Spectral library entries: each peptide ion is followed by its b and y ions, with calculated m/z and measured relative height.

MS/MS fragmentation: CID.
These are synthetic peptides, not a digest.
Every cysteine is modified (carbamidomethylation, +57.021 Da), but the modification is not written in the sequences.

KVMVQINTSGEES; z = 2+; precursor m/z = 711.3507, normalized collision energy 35
228.171 12 b2+
235.092 34 y2+
350.215 6 b6++
359.211 49 b3+
364.135 8 y3+
407.236 4 b7++
421.157 32 y4+
458.280 188 b4+
501.276 13 b9++
508.189 64 y5+
586.338 172 b5+
594.308 103 b11++
609.236 167 y6+
658.829 999 b12++
699.422 324 b6+
723.279 149 y7+
813.465 117 b7+
836.363 122 y8+
914.513 116 b8+
964.422 161 y9+
1001.545 131 b9+
1058.566 42 b10+
1063.490 80 y10+
1187.609 233 b11+
1194.531 32 y11+
1293.599 24 y12+
1316.651 2 b12+

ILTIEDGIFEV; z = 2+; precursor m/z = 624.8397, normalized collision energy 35
227.175 27 b2+
247.129 375 y2+
328.223 107 b3+
394.197 833 y3+
441.307 96 b4+
507.281 881 y4+
564.303 196 y5+
570.350 718 b5+
679.330 421 y6+
685.377 132 b6+
742.398 10 b7+
808.372 146 y7+
855.482 999 b8+
921.456 26 y8+
1002.551 660 b9+
1022.504 35 y9+
1131.593 992 b10+

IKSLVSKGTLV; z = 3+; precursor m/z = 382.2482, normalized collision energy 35
118.086 35 y1+
165.113 1 b3++
221.655 1 b4++
231.170 3 y2+
242.186 4 b2+
271.189 41 b5++
302.687 14 y6++
314.705 3 b6++
329.218 1 b3+
332.218 1 y3+
352.221 8 y7++
389.239 1 y4+
407.263 1 b8++
442.302 9 b4+
452.279 3 y9++
457.787 18 b9++
514.329 999 b10++
516.327 15 y10++
517.334 6 y5+
541.371 36 b5+
604.366 60 y6+
628.403 6 b6+
703.435 1 y7+
756.498 1 b7+
813.519 1 b8+
914.567 1 b9+

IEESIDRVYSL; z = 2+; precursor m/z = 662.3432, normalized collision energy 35
219.134 325 y2+
243.134 164 b2+
372.177 62 b3+
376.701 1 y6++
382.197 220 y3+
422.214 9 b7++
433.243 1 y7++
459.209 62 b4+
471.748 60 b8++
481.266 39 y4+
541.280 52 y9++
553.280 212 b9++
572.293 82 b5+
596.796 490 b10++
605.801 63 y10++
637.367 84 y5+
687.320 41 b6+
752.394 361 y6+
843.421 150 b7+
865.478 92 y7+
942.489 741 b8+
952.510 167 y8+
1081.552 294 y9+
1105.552 999 b9+
1192.584 69 b10+
1210.595 25 y10+

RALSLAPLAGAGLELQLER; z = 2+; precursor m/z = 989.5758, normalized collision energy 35
304.162 13 y2+
341.230 21 b3+
417.246 53 y3+
428.262 115 b4+
447.282 29 b9++
511.311 92 b11++
541.346 180 b5+
543.301 31 y10++
545.304 76 y4+
596.364 99 b13++
612.383 493 b6+
635.362 53 y12++
658.388 872 y5+
683.888 86 y13++
709.436 142 b7+
717.427 45 b15++
719.407 39 y14++
781.457 39 b16++
787.431 106 y6+
819.465 58 y16++
822.520 283 b8+
837.999 64 b17++
893.557 324 b9+
900.515 116 y7+
902.520 60 b18++
911.525 66 y18++
950.578 365 b10+
957.536 462 y8+
1021.615 239 b11+
1028.573 94 y9+
1078.637 154 b12+
1085.595 244 y10+
1156.632 232 y11+
1191.721 190 b13+
1269.716 85 y12+
1320.763 999 b14+
1366.769 941 y13+
1433.848 219 b15+
1437.806 287 y14+
1550.890 144 y15+
1561.906 161 b16+
1637.922 75 y16+
1674.990 75 b17+
1751.006 116 y17+
1804.033 467 b18+
1822.043 236 y18+

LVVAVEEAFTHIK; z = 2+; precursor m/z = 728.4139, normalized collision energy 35
213.160 48 b2+
260.197 65 y2+
312.228 295 b3+
383.265 159 b4+
397.256 117 y3+
423.229 38 y7++
482.334 154 b5+
498.303 224 y4+
537.285 73 y9++
572.803 670 y10++
598.819 52 b11++
611.376 101 b6+
622.338 737 y11++
645.372 382 y5+
655.361 64 b12++
716.409 316 y6+
740.419 32 b7+
811.456 121 b8+
845.452 460 y7+
958.524 70 b9+
974.494 624 y8+
1059.572 203 b10+
1073.563 372 y9+
1144.600 999 y10+
1196.631 65 b11+
1243.668 157 y11+
1309.715 164 b12+

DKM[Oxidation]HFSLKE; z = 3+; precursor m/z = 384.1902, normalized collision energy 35
148.060 436 y1+
195.123 37 y3++
196.086 6 b3++
244.129 65 b2+
264.615 400 b4++
276.155 157 y2+
312.174 662 y5++
338.150 338 b5++
389.239 179 y3+
391.165 13 b3+
438.208 165 b7++
454.221 508 y7++
476.271 999 y4+
502.255 487 b8++
518.268 173 y8++
528.224 598 b4+
623.340 421 y5+
675.292 31 b5+
760.399 52 y6+
762.324 26 b6+
875.408 135 b7+
907.434 2 y7+

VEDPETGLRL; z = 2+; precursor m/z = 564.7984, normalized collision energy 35
229.118 374 b2+
280.182 8 y5++
288.203 176 y2+
344.145 519 b3+
393.229 179 y7++
401.287 54 y3+
450.743 680 y8++
458.309 168 y4+
499.251 880 b9++
515.264 50 y9++
559.356 161 y5+
570.241 6 b5+
671.288 64 b6+
688.399 42 y6+
728.310 27 b7+
785.452 999 y7+
841.394 122 b8+
900.479 997 y8+
997.495 63 b9+
1029.521 46 y9+

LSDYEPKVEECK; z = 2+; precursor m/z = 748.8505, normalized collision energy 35
307.143 147 y2+
316.150 54 b3+
396.700 1 y6++
417.206 6 b7++
436.186 46 y3+
445.226 104 y7++
479.214 21 b4+
509.747 5 y8++
531.261 13 b9++
565.229 103 y4+
591.279 320 y9++
595.782 1 b10++
608.256 93 b5+
648.792 252 y10++
664.297 72 y5+
692.308 150 y11++
705.309 29 b6+
792.392 25 y6+
833.404 14 b7+
889.445 999 y7+
932.472 71 b8+
1018.487 142 y8+
1061.515 86 b9+
1181.551 54 y9+
1190.558 166 b10+
1296.578 38 y10+
1350.588 37 b11+
1383.610 8 y11+

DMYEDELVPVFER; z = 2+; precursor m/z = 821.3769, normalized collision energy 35
247.075 2 b2+
304.162 8 y2+
410.138 8 b3+
430.255 1 y7++
451.230 45 y3+
539.181 17 b4+
550.298 6 y4+
552.290 4 y9++
647.351 999 y5+
654.208 15 b5+
698.343 42 y11++
746.420 208 y6+
763.863 5 y12++
783.250 44 b6+
859.504 59 y7+
896.334 169 b7+
988.546 29 y8+
995.403 663 b8+
1092.455 6 b9+
1103.573 43 y9+
1191.524 31 b10+
1232.616 21 y10+
1338.592 13 b11+
1395.679 6 y11+
1467.635 6 b12+
1526.720 1 y12+